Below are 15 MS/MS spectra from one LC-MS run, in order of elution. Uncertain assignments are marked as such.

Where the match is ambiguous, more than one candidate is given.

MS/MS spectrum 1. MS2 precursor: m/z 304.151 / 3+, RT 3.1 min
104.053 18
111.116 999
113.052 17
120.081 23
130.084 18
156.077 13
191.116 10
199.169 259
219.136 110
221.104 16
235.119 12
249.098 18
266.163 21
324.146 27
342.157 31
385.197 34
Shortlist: {"GGRGGFDSR isolated at M+2": "speculative"}
Precursor neutral mass: 909.431 Da (M+2 peak)
Peak labels: 385.197 b(5); 324.146 b(7)++; 120.081 Imm-F; 156.077 b(4)-NH3++

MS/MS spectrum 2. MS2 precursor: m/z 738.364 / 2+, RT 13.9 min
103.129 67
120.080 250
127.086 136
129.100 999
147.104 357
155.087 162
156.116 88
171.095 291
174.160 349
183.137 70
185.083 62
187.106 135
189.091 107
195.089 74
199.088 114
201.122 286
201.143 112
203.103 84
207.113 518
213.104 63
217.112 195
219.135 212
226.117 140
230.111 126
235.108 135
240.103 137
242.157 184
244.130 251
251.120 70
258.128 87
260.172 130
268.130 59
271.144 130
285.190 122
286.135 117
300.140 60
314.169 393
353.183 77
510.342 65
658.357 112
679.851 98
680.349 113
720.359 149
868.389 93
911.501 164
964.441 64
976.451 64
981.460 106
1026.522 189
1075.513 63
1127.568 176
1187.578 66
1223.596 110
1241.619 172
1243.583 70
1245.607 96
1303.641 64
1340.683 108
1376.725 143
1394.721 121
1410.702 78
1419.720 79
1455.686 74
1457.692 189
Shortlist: {"SFNTDNDTAHLIK": "fair"}
Precursor neutral mass: 1474.713 Da
Peak labels: 207.113 a(2); 120.080 Imm-F; 1026.522 y(9); 1127.568 y(10); 1241.619 y(11); 911.501 y(8); 235.108 b(2); 1223.596 y(11)-H2O; 510.342 y(4)

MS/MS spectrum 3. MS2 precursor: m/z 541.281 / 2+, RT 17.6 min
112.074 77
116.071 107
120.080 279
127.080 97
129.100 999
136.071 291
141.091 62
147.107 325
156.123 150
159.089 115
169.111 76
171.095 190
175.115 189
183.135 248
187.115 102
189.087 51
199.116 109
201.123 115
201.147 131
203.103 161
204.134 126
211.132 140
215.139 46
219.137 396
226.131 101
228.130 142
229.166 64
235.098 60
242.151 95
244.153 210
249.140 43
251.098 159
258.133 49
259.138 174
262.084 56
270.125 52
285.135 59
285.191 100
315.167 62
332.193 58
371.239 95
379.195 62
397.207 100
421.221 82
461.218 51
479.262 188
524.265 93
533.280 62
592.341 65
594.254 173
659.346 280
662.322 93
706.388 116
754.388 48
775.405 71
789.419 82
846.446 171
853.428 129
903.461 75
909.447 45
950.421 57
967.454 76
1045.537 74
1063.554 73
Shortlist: {"INM(ox)NIFQGK isolated at M+1": "good"}
Formula: C47H77N13O14S
Precursor neutral mass: 1080.547 Da (M+1 peak)
Peak labels: 120.080 Imm-F; 479.262 y(4); 228.130 b(2); 853.428 y(7); 204.134 y(2); 706.388 y(6); 789.419 y(7)-CH4SO; 967.454 y(8); 903.461 y(8)-CH4SO; 592.341 y(5); 315.167 y(3)-NH3; 332.193 y(3)

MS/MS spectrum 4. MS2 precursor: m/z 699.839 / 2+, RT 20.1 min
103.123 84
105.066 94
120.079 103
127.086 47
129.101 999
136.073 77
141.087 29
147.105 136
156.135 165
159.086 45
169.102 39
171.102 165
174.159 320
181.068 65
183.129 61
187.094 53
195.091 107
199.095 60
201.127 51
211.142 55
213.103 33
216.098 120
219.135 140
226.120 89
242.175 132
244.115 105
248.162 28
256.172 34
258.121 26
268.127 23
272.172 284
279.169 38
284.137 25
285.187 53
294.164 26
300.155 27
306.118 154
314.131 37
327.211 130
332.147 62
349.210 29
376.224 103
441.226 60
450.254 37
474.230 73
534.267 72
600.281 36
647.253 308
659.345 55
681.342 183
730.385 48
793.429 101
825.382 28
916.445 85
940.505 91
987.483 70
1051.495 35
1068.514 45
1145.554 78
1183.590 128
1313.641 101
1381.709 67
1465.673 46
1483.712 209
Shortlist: {"SQDQFTELTTTK": "good"}
Formula: C59H95N15O24
Precursor neutral mass: 1397.663 Da
Peak labels: 129.101 y(1)-H2O; 1183.590 y(10); 216.098 b(2); 120.079 Imm-F; 793.429 y(7); 940.505 y(8); 450.254 y(4); 349.210 y(3); 248.162 y(2)

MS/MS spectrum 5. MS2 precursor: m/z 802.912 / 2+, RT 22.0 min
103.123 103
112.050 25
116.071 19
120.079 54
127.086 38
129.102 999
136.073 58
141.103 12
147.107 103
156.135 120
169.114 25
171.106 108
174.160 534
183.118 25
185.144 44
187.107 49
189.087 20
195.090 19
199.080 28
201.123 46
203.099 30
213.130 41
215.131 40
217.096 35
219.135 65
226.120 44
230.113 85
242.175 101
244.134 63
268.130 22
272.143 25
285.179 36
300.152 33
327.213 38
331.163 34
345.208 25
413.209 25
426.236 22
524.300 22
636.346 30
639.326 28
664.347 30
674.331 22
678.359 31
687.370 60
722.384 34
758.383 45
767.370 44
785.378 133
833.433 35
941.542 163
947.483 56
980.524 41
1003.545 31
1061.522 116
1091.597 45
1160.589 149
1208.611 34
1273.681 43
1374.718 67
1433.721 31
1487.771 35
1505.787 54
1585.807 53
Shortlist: {"TQTIVNNESSEIIR isolated at M+1": "fair"}
Precursor neutral mass: 1603.809 Da (M+1 peak)
Peak labels: 1160.589 y(10); 1061.522 y(9); 230.113 b(2); 1374.718 y(12); 687.370 y(6)-NH3; 947.483 y(8); 1273.681 y(11); 833.433 y(7); 331.163 b(3); 426.236 b(4)-H2O

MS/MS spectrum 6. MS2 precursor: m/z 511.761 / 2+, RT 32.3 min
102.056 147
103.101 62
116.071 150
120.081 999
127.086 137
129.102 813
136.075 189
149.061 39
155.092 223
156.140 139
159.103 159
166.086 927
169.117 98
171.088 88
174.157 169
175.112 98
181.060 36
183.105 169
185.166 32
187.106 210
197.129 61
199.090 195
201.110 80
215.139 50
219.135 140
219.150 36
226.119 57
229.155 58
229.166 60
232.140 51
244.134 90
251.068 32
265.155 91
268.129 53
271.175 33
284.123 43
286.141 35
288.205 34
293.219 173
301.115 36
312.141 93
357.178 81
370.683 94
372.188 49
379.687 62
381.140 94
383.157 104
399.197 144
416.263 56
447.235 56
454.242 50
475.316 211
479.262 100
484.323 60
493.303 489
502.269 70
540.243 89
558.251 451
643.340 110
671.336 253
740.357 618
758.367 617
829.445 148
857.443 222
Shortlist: {"KGGEGEISVF": "firm"}
Formula: C45H71N11O16
Precursor neutral mass: 1021.507 Da
Peak labels: 120.081 Imm-F; 166.086 y(1); 740.357 b(8)-H2O; 758.367 b(8); 558.251 b(6); 671.336 b(7); 857.443 b(9); 187.106 internal SV; 829.445 a(9); 102.056 Imm-E; 643.340 a(7); 370.683 b(8)-H2O++; 265.155 y(2); 540.243 b(6)-H2O; 379.687 b(8)++; 226.119 b(3)-NH3; 372.188 b(4); 301.115 internal GGEG

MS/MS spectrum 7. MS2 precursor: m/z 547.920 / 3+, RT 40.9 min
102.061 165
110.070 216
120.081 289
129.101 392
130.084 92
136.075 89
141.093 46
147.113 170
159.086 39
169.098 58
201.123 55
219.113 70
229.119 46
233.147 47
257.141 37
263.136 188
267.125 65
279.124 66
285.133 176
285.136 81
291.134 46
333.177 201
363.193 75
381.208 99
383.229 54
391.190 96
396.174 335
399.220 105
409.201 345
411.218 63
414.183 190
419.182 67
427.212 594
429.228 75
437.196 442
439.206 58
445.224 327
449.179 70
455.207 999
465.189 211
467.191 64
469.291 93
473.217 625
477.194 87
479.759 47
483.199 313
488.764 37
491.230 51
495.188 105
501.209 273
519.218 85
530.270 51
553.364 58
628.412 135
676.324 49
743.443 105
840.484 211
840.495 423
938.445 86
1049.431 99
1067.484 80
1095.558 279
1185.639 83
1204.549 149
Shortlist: {"(+26)-TYFHETDEFIADK": "tentative"}
Precursor neutral mass: 1640.738 Da
Peak labels: 129.101 y(1)-H2O; 120.081 Imm-F; 110.070 Imm-H; 333.177 y(3); 263.136 a(2); 147.113 y(1); 1204.549 y(10); 1049.431 b(8); 130.084 y(1)-NH3; 136.075 Imm-Y; 938.445 y(8); 1067.484 y(9); 429.228 y(4)-NH3; 279.124 b(4)-H2O++; 291.134 b(2)

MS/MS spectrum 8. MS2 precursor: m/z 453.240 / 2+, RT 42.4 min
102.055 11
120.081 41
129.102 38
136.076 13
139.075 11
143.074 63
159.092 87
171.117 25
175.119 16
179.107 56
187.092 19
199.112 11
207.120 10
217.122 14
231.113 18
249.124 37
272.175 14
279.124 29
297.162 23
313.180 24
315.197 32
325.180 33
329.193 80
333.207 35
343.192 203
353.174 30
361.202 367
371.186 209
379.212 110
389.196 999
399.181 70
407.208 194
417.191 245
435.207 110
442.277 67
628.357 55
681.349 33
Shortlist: {"EFWLGPR isolated at M+1": "good"}
Formula: C44H61N11O10
Precursor neutral mass: 904.465 Da (M+1 peak)
Peak labels: 435.207 a(3); 159.092 Imm-W; 329.193 y(3); 442.277 y(4); 628.357 y(5); 120.081 Imm-F; 249.124 a(2); 175.119 y(1); 272.175 y(2); 102.055 a(1)

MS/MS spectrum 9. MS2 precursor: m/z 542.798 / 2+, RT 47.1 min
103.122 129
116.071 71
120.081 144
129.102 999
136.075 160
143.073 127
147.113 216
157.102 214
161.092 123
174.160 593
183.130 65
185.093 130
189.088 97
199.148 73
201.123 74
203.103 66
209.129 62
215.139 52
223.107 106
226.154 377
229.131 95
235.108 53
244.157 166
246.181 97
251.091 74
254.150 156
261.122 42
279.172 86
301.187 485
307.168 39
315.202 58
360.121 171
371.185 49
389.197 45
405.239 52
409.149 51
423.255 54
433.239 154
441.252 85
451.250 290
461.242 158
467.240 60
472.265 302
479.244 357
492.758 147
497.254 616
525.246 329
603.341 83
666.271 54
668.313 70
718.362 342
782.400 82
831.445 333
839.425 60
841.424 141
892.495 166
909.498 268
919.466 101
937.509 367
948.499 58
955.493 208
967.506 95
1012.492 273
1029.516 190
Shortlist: {"(+26)-NLIDDEIVK": "fair"}
Precursor neutral mass: 1083.581 Da
Peak labels: 129.102 y(1)-H2O; 226.154 a(2); 718.362 y(6); 831.445 y(7); 147.113 y(1); 254.150 b(2); 246.181 y(2); 603.341 y(5)

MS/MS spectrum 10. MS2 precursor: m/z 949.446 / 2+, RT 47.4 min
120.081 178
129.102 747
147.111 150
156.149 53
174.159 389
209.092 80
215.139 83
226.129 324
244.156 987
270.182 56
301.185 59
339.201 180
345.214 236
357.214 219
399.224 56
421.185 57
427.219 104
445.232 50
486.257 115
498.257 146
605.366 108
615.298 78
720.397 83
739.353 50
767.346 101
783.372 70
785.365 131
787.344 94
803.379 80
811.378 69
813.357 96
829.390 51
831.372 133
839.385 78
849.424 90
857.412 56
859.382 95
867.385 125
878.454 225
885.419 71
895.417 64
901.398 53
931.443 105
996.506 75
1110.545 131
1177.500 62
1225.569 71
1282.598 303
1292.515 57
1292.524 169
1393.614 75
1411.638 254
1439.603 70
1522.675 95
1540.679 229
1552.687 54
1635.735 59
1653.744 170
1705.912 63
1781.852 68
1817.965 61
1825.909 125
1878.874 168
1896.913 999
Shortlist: {"DKLEEGDNFEDFLTPK isolated at M+1": "firm"}
Formula: C84H125N19O31
Precursor neutral mass: 1896.877 Da (M+1 peak)
Peak labels: 129.102 y(1)-H2O; 1282.598 y(11); 1411.638 y(12); 345.214 y(3); 1540.679 y(13); 357.214 b(3); 339.201 b(3)-H2O; 120.081 Imm-F; 1653.744 b(14); 1292.524 b(11); 147.111 y(1); 1110.545 y(9); 867.385 b(15)-NH3++; 486.257 b(4); 605.366 y(5); 1522.675 y(13)-H2O; 787.344 b(7); 849.424 y(7); 720.397 y(6); 615.298 b(5); 996.506 y(8); 1393.614 y(12)-H2O; 1225.569 y(10); 1439.603 b(12); 1781.852 y(15); 1177.500 b(10); 1635.735 b(14)-H2O; 1552.687 b(13); 901.398 b(8)

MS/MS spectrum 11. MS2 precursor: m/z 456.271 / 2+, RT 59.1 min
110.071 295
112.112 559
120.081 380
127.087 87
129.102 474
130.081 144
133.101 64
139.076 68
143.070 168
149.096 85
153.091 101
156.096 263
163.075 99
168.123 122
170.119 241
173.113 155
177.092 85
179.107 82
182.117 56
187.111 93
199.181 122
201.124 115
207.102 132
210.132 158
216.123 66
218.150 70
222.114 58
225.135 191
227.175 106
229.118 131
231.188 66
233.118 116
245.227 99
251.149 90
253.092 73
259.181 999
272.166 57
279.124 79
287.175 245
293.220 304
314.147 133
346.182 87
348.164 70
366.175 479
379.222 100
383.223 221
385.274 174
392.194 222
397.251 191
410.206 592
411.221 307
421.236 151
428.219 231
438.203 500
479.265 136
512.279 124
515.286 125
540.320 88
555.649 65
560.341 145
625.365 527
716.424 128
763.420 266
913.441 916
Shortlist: {"(+26)-FLIDHIK": "speculative", "(+26)-FLLDHLK": "speculative"}
The I/L forms fit the peaks equally well.
Precursor neutral mass: 910.527 Da
Peak labels (top candidate): 259.181 a(2); 625.365 y(5); 366.175 internal IDH; 129.102 y(1)-H2O; 120.081 Imm-F; 110.071 Imm-H; 287.175 b(2); 383.223 b(6)++; 397.251 y(3); 515.286 b(4); 512.279 y(4)

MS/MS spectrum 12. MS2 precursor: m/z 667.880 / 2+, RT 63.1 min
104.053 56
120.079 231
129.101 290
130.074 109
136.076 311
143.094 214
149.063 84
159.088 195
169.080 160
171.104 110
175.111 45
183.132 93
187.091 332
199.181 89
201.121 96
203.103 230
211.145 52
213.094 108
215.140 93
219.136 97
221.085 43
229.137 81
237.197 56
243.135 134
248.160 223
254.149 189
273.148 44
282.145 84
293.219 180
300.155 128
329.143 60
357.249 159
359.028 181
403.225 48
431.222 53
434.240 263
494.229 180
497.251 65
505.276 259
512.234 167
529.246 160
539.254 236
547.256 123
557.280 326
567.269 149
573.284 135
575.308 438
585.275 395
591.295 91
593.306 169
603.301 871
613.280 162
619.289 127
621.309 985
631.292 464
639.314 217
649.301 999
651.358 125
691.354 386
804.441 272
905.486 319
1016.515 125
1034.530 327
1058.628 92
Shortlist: {"EGIKTLWAWTK isolated at M+2": "good"}
Formula: C64H97N15O16
Precursor neutral mass: 1333.745 Da (M+2 peak)
Peak labels: 691.354 y(5); 905.486 y(7); 129.101 y(1)-H2O; 804.441 y(6); 434.240 y(3); 505.276 y(4); 248.160 y(2); 300.155 b(3); 282.145 b(3)-H2O

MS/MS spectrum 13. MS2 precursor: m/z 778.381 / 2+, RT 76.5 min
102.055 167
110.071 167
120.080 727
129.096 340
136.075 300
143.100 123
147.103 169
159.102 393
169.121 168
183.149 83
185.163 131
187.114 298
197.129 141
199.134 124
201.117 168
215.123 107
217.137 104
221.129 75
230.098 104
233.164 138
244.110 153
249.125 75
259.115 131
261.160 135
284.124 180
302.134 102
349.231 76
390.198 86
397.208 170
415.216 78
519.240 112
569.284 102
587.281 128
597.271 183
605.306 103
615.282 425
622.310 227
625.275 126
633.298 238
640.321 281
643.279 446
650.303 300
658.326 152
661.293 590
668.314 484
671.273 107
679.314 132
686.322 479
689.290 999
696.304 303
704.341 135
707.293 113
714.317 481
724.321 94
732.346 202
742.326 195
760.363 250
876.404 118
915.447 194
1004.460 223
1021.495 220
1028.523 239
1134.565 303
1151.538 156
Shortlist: {"LFEELEDQFVSVT": "fair"}
Precursor neutral mass: 1554.747 Da
Peak labels: 120.080 Imm-F; 1004.460 b(8); 102.055 y(1)-H2O; 1151.538 b(9); 233.164 a(2); 261.160 b(2); 876.404 b(7); 519.240 b(4); 390.198 b(3)

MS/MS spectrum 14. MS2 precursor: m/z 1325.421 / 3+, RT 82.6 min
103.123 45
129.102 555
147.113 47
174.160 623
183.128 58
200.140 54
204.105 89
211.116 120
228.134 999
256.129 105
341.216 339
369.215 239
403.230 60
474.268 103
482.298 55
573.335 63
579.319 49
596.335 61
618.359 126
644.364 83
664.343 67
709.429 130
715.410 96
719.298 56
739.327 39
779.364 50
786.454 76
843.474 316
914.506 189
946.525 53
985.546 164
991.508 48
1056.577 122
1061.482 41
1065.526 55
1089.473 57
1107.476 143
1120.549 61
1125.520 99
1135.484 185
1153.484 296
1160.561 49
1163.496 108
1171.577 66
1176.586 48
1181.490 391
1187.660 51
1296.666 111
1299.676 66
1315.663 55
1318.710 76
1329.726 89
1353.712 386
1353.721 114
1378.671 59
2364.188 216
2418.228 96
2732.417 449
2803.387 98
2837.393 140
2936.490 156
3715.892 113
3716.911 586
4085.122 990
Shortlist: unassigned
Precursor neutral mass: 3973.241 Da

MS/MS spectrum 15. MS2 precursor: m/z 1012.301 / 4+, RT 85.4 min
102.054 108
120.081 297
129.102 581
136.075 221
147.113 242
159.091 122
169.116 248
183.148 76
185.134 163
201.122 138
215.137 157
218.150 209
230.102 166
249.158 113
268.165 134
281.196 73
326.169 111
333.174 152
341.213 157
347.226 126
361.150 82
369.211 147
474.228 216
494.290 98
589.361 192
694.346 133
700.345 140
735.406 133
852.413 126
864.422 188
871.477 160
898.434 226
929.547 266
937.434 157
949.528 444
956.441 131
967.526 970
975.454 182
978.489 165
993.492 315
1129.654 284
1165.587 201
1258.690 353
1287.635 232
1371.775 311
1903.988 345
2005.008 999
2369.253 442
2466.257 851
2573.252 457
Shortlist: {"VPASLLETPIDLSLKPNDPEAENEVLETVLELIKDAK isolated at M+3": "tentative"}
Precursor neutral mass: 4045.175 Da (M+3 peak)
Peak labels: 2466.257 y(22); 129.102 y(1)-H2O; 2573.252 b(24); 2369.253 y(21); 147.113 y(1); 218.150 y(2); 1165.587 b(22)++; 333.174 y(3); 369.211 internal PASL; 201.122 y(2)-NH3; 268.165 b(3); 326.169 internal PID; 102.054 Imm-E

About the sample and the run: Protease used: trypsin.